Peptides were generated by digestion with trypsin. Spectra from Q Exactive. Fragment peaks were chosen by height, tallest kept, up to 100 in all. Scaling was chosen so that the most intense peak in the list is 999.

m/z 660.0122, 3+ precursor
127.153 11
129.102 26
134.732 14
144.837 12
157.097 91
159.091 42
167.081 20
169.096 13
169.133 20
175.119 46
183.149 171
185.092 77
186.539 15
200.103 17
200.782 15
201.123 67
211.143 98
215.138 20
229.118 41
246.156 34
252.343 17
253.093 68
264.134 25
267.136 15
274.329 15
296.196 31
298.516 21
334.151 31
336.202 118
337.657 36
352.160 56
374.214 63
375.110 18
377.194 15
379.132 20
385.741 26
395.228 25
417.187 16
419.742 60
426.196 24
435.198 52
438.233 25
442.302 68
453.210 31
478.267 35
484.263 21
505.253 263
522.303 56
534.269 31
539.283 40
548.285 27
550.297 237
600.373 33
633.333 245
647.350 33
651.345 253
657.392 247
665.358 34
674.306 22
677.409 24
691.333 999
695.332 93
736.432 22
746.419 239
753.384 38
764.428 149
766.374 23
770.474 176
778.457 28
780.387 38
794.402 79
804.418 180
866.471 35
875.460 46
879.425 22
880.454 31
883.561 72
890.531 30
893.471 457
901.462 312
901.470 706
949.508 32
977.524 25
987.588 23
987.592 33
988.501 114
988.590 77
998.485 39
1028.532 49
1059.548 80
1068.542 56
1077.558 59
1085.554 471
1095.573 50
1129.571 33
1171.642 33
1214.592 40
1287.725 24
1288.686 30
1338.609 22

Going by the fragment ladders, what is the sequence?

Precursor (3+) at m/z 660.0122: neutral mass 1977.015 Da.

With water plus a proton (19.018) as the starting point, the y ladder from the C-terminus reads:
y1 175.119: +156.101 = R
y2 246.156: +71.037 = A
y3 374.214: +128.058 = Q
y4 505.253: +131.039 = M
y5 691.333: +186.080 = W
y6 804.418: +113.085 = L/I
y7 901.470: +97.052 = P
y8 988.501: +87.031 = S
y9 1085.554: +97.053 = P
y10 1214.592: +129.038 = E
Last y ion to MH+: 763.43 = a gap (residues unknown)

b series, N-terminal residue first, counted from a proton (1.007):
b(n) 336.202: +335.195 = a gap (residues unknown)
b(n) 550.297: +214.095 = a gap that could be D + V
b(n) 651.345: +101.048 = T
b(n) 764.428: +113.083 = L/I
b(n) 893.471: +129.043 = E
b(n) 1077.558: +184.087 = a gap that could be P + S

Partial sequence: {335.195}{214.095}TLEPSPLWMQAR. I and L are not distinguished.

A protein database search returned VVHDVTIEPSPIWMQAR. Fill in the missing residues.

The gap of 335.195 is VVH, calculated 335.196.
The gap of 214.095 is DV, calculated 214.095.
The peptide's calculated mass is 1977.014 Da.

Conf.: 99%
Ions assigned: y(5) at 691.333; y(7) at 901.470; y(9) at 1085.554; b(8) at 893.471; y(4) at 505.253; b(6) at 651.345; b(6)-H2O at 633.333; b(7)-H2O at 746.419; b(5) at 550.297; y(6) at 804.418; internal-PI-CO at 183.149; b(7) at 764.428; b(3) at 336.202; y(8) at 988.501; internal-PI at 211.143; internal-PS-CO at 157.097; b(10)-H2O at 1059.548; internal-PS at 185.092; internal-HD at 253.093; internal-VT at 201.123; y(3) at 374.214; b(10) at 1077.558; internal-VHD at 352.160; a(5) at 522.303; b(8)-H2O at 875.460; y(1) at 175.119; imm. W at 159.091; b(10)^2 at 539.283; y(10) at 1214.592; y(5)-NH3^2 at 337.657; y(2) at 246.156; internal-HDVT at 453.210; b(8)-H2O^2 at 438.233; internal-PSPI at 395.228; a(7) at 736.432; y(5)-NH3 at 674.306; internal-TI at 215.138; internal-PS-H2O at 167.081
Likely also present: AQKPVDNITQIIGGTPVVK (3+), giving b(2) at 200.103; y(4) at 442.302; y(6) at 600.373; y(7) at 657.392; b(7) at 753.384; y(8) at 770.474; b(8) at 866.471; y(9) at 883.561; b(10) at 1095.573